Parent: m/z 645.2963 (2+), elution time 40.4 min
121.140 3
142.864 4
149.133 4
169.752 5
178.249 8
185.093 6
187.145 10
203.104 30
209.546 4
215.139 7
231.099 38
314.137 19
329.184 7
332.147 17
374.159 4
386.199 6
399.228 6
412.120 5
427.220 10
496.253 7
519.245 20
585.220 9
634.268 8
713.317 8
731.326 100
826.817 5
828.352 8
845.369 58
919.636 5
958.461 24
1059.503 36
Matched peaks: 519.245 = y4, 634.268 = y5 +D, 731.326 = y6 +P, 845.369 = y7 +N, 958.461 = y8 +L, 1059.503 = y9 +T, 231.099 = b2 +TE, 332.147 = b3 +T, 713.317 = y6-H2O, 314.137 = b3-H2O, 427.220 = b4-H2O, 203.104 = a2, 187.145 = TL-CO internal, 215.139 = TL internal, 329.184 = TLN internal, 585.220 = PDDQE internal
First choice: TETLNPDDQEK - 99%
Modified residues: none
Formula: C52H84N14O24
Calculated mass: 1288.5783 Da
Mass error: -0.2 ppm
Intensity explained: 83%
Cleavages seen: 6 of 10
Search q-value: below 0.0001
Precursor neutral mass: 1288.578 Da
Stretches of unproven order: T1-E2, D8-K11

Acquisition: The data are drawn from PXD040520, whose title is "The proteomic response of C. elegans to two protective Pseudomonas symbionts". Sample: Caenorhabditis elegans. The sample: material: whole body; genotype: wild type; treatment: Pseudomonas lurida MYb11; time: 12 h post L4 (young adult); medium: peptone-free medium plates. Digest: trypsin. Run on Orbitrap Fusion Lumos, fragmented with HCD.